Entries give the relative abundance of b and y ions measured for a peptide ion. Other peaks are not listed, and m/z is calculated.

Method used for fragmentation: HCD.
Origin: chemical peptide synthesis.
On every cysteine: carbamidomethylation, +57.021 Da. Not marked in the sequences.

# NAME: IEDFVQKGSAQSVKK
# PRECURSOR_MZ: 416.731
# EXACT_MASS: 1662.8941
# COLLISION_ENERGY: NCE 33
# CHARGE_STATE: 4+
* 147.113 -> 81 [y1+]
* 197.127 -> 8 [y5+++]
* 231.158 -> 10 [y4++]
* 243.134 -> 46 [b2+]
* 275.208 -> 100 [y2+]
* 295.187 -> 6 [y5++]
* 330.706 -> 10 [y6++]
* 358.161 -> 35 [b3+]
* 374.222 -> 8 [y7++]
* 374.276 -> 25 [y3+]
* 387.231 -> 4 [y11+++]
* 402.732 -> 21 [y8++]
* 436.254 -> 10 [y12+++]
* 461.308 -> 94 [y4+]
* 466.780 -> 67 [y9++]
* 505.229 -> 6 [b4+]
* 530.809 -> 37 [y10++]
* 580.343 -> 69 [y11++]
* 589.367 -> 31 [y5+]
* 653.878 -> 29 [y12++]
* 660.404 -> 25 [y6+]
* 711.391 -> 12 [y13++]
* 747.436 -> 17 [y7+]
* 804.457 -> 94 [y8+]
* 932.552 -> 42 [y9+]
* 1060.611 -> 6 [y10+]
//

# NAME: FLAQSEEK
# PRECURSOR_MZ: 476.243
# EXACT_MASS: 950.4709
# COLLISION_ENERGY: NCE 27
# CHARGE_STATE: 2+
* 147.113 -> 1 [y1+]
* 261.160 -> 25 [b2+]
* 276.155 -> 4 [y2+]
* 332.197 -> 3 [b3+]
* 402.709 -> 2 [y7++]
* 405.198 -> 1 [y3+]
* 492.230 -> 10 [y4+]
* 620.289 -> 10 [y5+]
* 691.326 -> 100 [y6+]
* 804.410 -> 14 [y7+]
//

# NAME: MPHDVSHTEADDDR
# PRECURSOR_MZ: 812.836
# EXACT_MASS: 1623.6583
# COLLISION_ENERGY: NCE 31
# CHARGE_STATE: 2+
* 175.119 -> 12 [y1+]
* 229.101 -> 3 [b2+]
* 290.146 -> 29 [y2+]
* 366.159 -> 7 [b3+]
* 405.173 -> 9 [y3+]
* 481.186 -> 5 [b4+]
* 580.255 -> 5 [b5+]
* 591.237 -> 5 [y5+]
* 630.260 -> 4 [y11++]
* 667.287 -> 2 [b6+]
* 668.267 -> 2 [b12++]
* 698.790 -> 100 [y12++]
* 720.279 -> 4 [y6+]
* 747.316 -> 23 [y13++]
* 804.346 -> 15 [b7+]
* 821.327 -> 10 [y7+]
* 958.386 -> 12 [y8+]
* 1045.418 -> 23 [y9+]
* 1144.487 -> 11 [y10+]
* 1259.513 -> 12 [y11+]
* 1335.527 -> 3 [b12+]
* 1396.572 -> 7 [y12+]
//

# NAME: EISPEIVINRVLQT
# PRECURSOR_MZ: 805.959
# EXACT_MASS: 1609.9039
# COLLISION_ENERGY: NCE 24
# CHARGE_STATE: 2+
* 243.134 -> 16 [b2+]
* 248.124 -> 40 [y2+]
* 330.166 -> 14 [b3+]
* 361.208 -> 16 [y3+]
* 427.219 -> 9 [b4+]
* 460.277 -> 4 [y4+]
* 556.261 -> 9 [b5+]
* 576.325 -> 2 [b10++]
* 616.378 -> 8 [y5+]
* 625.859 -> 13 [b11++]
* 641.380 -> 100 [y11++]
* 669.345 -> 14 [b6+]
* 682.401 -> 4 [b12++]
* 684.896 -> 33 [y12++]
* 730.421 -> 26 [y6+]
* 746.430 -> 20 [b13++]
* 768.414 -> 12 [b7+]
* 843.505 -> 41 [y7+]
* 881.498 -> 4 [b8+]
* 942.573 -> 47 [y8+]
* 995.541 -> 1 [b9+]
* 1055.657 -> 13 [y9+]
* 1151.642 -> 4 [b10+]
* 1184.700 -> 5 [y10+]
* 1250.710 -> 13 [b11+]
* 1281.753 -> 27 [y11+]
* 1363.794 -> 22 [b12+]
* 1368.785 -> 13 [y12+]
//

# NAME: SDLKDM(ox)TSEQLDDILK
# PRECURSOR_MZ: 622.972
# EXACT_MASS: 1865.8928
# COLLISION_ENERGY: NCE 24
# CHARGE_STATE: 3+
* 147.113 -> 24 [y1+]
* 203.066 -> 46 [b2+]
* 260.197 -> 17 [y2+]
* 316.150 -> 11 [b3+]
* 353.657 -> 7 [b6++]
* 358.713 -> 7 [y6++]
* 373.281 -> 8 [y3+]
* 404.181 -> 20 [b7++]
* 422.742 -> 28 [y7++]
* 444.245 -> 2 [b4+]
* 447.697 -> 18 [b8++]
* 487.264 -> 12 [y8++]
* 488.308 -> 13 [y4+]
* 512.219 -> 27 [b9++]
* 530.780 -> 9 [y9++]
* 559.272 -> 6 [b5+]
* 576.248 -> 50 [b10++]
* 581.304 -> 4 [y10++]
* 603.335 -> 86 [y5+]
* 632.790 -> 14 [b11++]
* 706.308 -> 15 [b6+]
* 712.335 -> 2 [y12++]
* 716.419 -> 100 [y6+]
* 747.817 -> 10 [b13++]
* 776.382 -> 18 [y13++]
* 804.359 -> 6 [b14++]
* 807.355 -> 28 [b7+]
* 832.924 -> 43 [y14++]
* 844.477 -> 77 [y7+]
* 860.901 -> 3 [b15++]
* 890.438 -> 6 [y15++]
* 894.387 -> 17 [b8+]
* 973.520 -> 45 [y8+]
* 1023.430 -> 18 [b9+]
* 1060.552 -> 10 [y9+]
* 1151.489 -> 8 [b10+]
//

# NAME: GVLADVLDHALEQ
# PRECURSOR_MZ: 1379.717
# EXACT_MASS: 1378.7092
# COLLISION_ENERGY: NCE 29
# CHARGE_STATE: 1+
* 270.181 -> 2 [b3+]
* 341.218 -> 2 [b4+]
* 389.203 -> 2 [y3+]
* 456.245 -> 5 [b5+]
* 460.240 -> 1 [y4+]
* 555.314 -> 10 [b6+]
* 597.299 -> 45 [y5+]
* 668.398 -> 5 [b7+]
* 712.326 -> 24 [y6+]
* 783.425 -> 9 [b8+]
* 825.410 -> 16 [y7+]
* 920.484 -> 64 [b9+]
* 924.479 -> 17 [y8+]
* 991.521 -> 100 [b10+]
* 1039.505 -> 6 [y9+]
* 1104.605 -> 70 [b11+]
* 1110.543 -> 6 [y10+]
* 1223.627 -> 8 [y11+]
* 1233.647 -> 91 [b12+]
//

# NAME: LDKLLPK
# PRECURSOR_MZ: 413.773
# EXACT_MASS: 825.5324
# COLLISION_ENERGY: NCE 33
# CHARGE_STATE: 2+
* 147.113 -> 25 [y1+]
* 229.118 -> 9 [b2+]
* 244.166 -> 100 [y2+]
* 299.718 -> 7 [y5++]
* 357.213 -> 17 [b3+]
* 357.250 -> 14 [y3+]
* 470.297 -> 46 [b4+]
* 583.381 -> 14 [b5+]
* 598.429 -> 24 [y5+]
* 680.434 -> 1 [b6+]
* 713.456 -> 39 [y6+]
//

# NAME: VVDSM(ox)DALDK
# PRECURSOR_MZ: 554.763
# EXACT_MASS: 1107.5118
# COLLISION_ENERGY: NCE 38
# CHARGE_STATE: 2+
* 147.113 -> 26 [y1+]
* 199.144 -> 62 [b2+]
* 262.140 -> 50 [y2+]
* 314.171 -> 9 [b3+]
* 375.224 -> 39 [y3+]
* 398.181 -> 3 [y7++]
* 446.261 -> 53 [y4+]
* 561.288 -> 29 [y5+]
* 708.323 -> 11 [y6+]
* 795.355 -> 38 [y7+]
* 847.387 -> 45 [b8+]
* 910.382 -> 100 [y8+]
* 1009.451 -> 18 [y9+]
//

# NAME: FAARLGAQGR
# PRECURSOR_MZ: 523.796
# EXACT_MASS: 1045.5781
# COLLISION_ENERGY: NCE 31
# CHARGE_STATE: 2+
* 175.119 -> 75 [y1+]
* 219.113 -> 60 [b2+]
* 232.140 -> 15 [y2+]
* 290.150 -> 8 [b3+]
* 360.199 -> 4 [y3+]
* 379.225 -> 8 [y7++]
* 414.744 -> 16 [y8++]
* 431.236 -> 15 [y4+]
* 436.741 -> 5 [b9++]
* 446.251 -> 33 [b4+]
* 450.262 -> 15 [y9++]
* 488.258 -> 100 [y5+]
* 559.335 -> 8 [b5+]
* 601.342 -> 96 [y6+]
* 616.357 -> 15 [b6+]
* 687.394 -> 43 [b7+]
* 815.452 -> 40 [b8+]
* 872.474 -> 49 [b9+]
//

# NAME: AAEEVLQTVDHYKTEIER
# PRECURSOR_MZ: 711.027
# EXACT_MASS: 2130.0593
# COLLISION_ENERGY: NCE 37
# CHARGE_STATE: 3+
* 143.081 -> 100 [b2+]
* 175.119 -> 50 [y1+]
* 272.124 -> 39 [b3+]
* 304.162 -> 10 [y2+]
* 388.219 -> 1 [y6++]
* 401.167 -> 34 [b4+]
* 417.246 -> 28 [y3+]
* 469.751 -> 3 [y7++]
* 500.235 -> 9 [b5+]
* 538.280 -> 45 [y8++]
* 546.288 -> 14 [y4+]
* 595.794 -> 21 [y9++]
* 613.319 -> 3 [b6+]
* 645.328 -> 17 [y10++]
* 647.336 -> 47 [y5+]
* 695.852 -> 44 [y11++]
* 741.378 -> 2 [b7+]
* 742.873 -> 13 [b13++]
* 759.881 -> 16 [y12++]
* 775.431 -> 62 [y6+]
* 816.423 -> 50 [y13++]
* 865.957 -> 15 [y14++]
* 930.479 -> 9 [y15++]
* 938.494 -> 56 [y7+]
* 941.494 -> 1 [b9+]
* 995.000 -> 4 [y16++]
* 1030.518 -> 2 [y17++]
* 1075.553 -> 53 [y8+]
* 1190.580 -> 38 [y9+]
* 1289.648 -> 17 [y10+]
* 1390.696 -> 20 [y11+]
* 1518.755 -> 5 [y12+]
* 1631.839 -> 2 [y13+]
//

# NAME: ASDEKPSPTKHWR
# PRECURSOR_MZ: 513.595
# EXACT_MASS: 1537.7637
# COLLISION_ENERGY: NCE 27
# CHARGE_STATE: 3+
* 159.076 -> 26 [b2+]
* 175.119 -> 7 [y1+]
* 249.632 -> 39 [y3++]
* 274.103 -> 10 [b3+]
* 313.680 -> 9 [y4++]
* 361.198 -> 14 [y2+]
* 403.146 -> 12 [b4+]
* 406.693 -> 1 [b8++]
* 412.730 -> 22 [y6++]
* 456.246 -> 7 [y7++]
* 498.257 -> 57 [y3+]
* 504.772 -> 94 [y8++]
* 521.264 -> 3 [b10++]
* 531.241 -> 3 [b5+]
* 568.820 -> 43 [y9++]
* 589.794 -> 2 [b11++]
* 626.352 -> 15 [y4+]
* 633.341 -> 38 [y10++]
* 682.833 -> 6 [b12++]
* 690.855 -> 100 [y11++]
* 715.326 -> 8 [b7+]
* 727.400 -> 9 [y5+]
* 734.371 -> 57 [y12++]
* 824.453 -> 8 [y6+]
* 911.485 -> 1 [y7+]
* 913.426 -> 7 [b9+]
* 1008.537 -> 17 [y8+]
* 1041.521 -> 8 [b10+]
//

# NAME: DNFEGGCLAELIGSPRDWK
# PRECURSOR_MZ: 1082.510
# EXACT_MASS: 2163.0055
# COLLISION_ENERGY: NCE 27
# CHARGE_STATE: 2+
* 147.113 -> 4 [y1+]
* 230.077 -> 23 [b2+]
* 333.192 -> 59 [y2+]
* 377.146 -> 13 [b3+]
* 448.219 -> 4 [y3+]
* 506.188 -> 7 [b4+]
* 563.210 -> 2 [b5+]
* 604.320 -> 1 [y4+]
* 620.231 -> 4 [b6+]
* 701.373 -> 44 [y5+]
* 772.898 -> 3 [y13++]
* 780.262 -> 6 [b7+]
* 788.405 -> 18 [y6+]
* 801.409 -> 7 [y14++]
* 829.920 -> 28 [y15++]
* 845.426 -> 100 [y7+]
* 893.346 -> 6 [b8+]
* 894.441 -> 13 [y16++]
* 958.510 -> 38 [y8+]
* 964.383 -> 9 [b9+]
* 967.975 -> 16 [y17++]
* 1009.457 -> 1 [b18++]
* 1024.997 -> 32 [y18++]
* 1071.595 -> 38 [y9+]
* 1093.426 -> 13 [b10+]
* 1200.637 -> 32 [y10+]
* 1206.510 -> 11 [b11+]
* 1271.674 -> 35 [y11+]
* 1319.594 -> 8 [b12+]
* 1376.615 -> 2 [b13+]
* 1384.758 -> 15 [y12+]
* 1463.647 -> 2 [b14+]
* 1544.789 -> 7 [y13+]
* 1601.810 -> 8 [y14+]
* 1658.832 -> 24 [y15+]
* 1716.801 -> 4 [b16+]
* 1787.875 -> 6 [y16+]
* 1831.828 -> 28 [b17+]
//

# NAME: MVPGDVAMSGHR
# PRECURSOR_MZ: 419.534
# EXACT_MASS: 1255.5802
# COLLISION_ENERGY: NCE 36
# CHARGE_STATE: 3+
* 156.593 -> 3 [y2++]
* 175.119 -> 66 [y1+]
* 185.103 -> 2 [y3++]
* 228.619 -> 6 [y4++]
* 231.116 -> 19 [b2+]
* 312.178 -> 12 [y2+]
* 456.231 -> 84 [y4+]
* 587.272 -> 61 [y5+]
* 658.309 -> 100 [y6+]
* 757.377 -> 39 [y7+]
* 872.404 -> 23 [y8+]
* 929.426 -> 58 [y9+]
//